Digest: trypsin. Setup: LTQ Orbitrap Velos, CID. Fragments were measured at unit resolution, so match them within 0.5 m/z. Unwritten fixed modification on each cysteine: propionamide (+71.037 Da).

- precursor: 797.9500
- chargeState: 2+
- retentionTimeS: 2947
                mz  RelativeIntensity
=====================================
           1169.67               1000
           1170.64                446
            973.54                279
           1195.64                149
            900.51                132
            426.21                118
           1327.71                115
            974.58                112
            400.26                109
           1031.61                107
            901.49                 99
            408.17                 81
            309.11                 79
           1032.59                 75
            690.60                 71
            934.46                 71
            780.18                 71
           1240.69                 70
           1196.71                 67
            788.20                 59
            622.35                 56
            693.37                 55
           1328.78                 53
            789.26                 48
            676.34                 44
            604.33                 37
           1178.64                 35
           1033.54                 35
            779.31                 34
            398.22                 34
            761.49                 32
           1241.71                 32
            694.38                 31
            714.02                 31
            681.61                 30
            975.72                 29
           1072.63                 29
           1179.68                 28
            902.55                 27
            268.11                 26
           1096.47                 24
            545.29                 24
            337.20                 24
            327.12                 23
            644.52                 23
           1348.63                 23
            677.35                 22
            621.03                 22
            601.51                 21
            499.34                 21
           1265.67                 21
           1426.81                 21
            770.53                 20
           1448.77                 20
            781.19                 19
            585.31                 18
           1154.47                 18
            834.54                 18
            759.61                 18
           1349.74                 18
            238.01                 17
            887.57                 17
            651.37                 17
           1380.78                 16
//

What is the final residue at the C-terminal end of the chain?
Lysine [K].

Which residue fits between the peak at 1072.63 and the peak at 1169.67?
The step is 97.04; proline (P) has residue mass 97.05 and matches it.

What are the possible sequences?
PAVSAPVPDYVVPGVK (prob. 90%)

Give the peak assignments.
b3: 268.11
a4: 327.12
b4-H2O: 337.20
a5: 398.22
y4: 400.26
b5-H2O: 408.17
b5: 426.21
y5: 499.34
b7-H2O: 604.33
y12^2: 621.03
b7: 622.35
y14^2: 714.02
y7: 761.49
y9: 973.54
y9 13C: 974.58
y10: 1072.63
b11: 1096.47
y11: 1169.67
y11 13C: 1170.64
b12-NH3: 1178.64
b12-NH3 13C: 1179.68
b12: 1195.64
b12 13C: 1196.71
y12: 1240.69
y12 13C: 1241.71
y13: 1327.71
y13 13C: 1328.78
b14: 1349.74
y14: 1426.81
b15: 1448.77

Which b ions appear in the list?
b3, b5, b7, b11, b12, b14 and b15.

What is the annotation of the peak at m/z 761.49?
The peak at m/z 761.49 is y7: the last 7 residues (YVVPGVK), charge 1+.

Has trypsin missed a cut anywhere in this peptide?
There are none.

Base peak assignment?
That peak, m/z 1169.67, is y11: the last 11 residues (PVPDYVVPGVK), charge 1+.